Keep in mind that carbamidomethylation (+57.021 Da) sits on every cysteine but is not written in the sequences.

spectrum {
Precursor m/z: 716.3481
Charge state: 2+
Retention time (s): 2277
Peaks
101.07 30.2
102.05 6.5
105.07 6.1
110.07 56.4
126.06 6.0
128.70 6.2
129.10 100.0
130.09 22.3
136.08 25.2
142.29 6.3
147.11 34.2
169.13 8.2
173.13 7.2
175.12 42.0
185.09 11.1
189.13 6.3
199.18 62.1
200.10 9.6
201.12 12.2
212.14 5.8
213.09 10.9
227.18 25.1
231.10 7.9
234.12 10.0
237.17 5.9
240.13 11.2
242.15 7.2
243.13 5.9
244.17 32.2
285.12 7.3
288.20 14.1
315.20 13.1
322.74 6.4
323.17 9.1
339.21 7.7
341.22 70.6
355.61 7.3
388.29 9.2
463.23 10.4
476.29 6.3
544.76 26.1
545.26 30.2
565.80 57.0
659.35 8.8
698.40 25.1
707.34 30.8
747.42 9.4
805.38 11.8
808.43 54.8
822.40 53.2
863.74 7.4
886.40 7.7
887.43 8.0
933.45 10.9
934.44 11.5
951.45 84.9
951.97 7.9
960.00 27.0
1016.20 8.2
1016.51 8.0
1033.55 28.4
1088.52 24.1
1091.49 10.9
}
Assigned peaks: 175.12 y1+ +R; 288.20 y2+ +L; 659.35 y5+ +NQE; 822.40 y6+ +Y; 951.45 y7+ +E; 1088.52 y8+ +H; 544.76 y8++; 231.10 b2+ +ET; 805.38 y6-NH3+; 933.45 y7-H2O+; 934.44 y7-NH3+; 213.09 b2-H2O+; 463.23 b4-H2O+; 102.05 a1+; 707.34 precursor-H2O++; 101.07 Imm-Q; 110.07 Imm-H; 136.08 Imm-Y; 545.26 y8++ 13C
Assignment: ETLHEYNQELR
Confidence in the match: 0.99
Modified residues: none; Share of listed intensity explained: 38%; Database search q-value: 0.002; Organism: Mus musculus

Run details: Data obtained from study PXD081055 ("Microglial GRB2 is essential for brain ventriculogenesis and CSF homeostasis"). The sample under study is from Mus musculus. Sample conditions: material: whole brain; genotype: microglia-specific Grb2 knockout (Cx3cr1-Cre Grb2 fl/fl); health: hydrocephalus. The proteins were cleaved with trypsin. Instrument = Q Exactive Plus; fragmentation = HCD.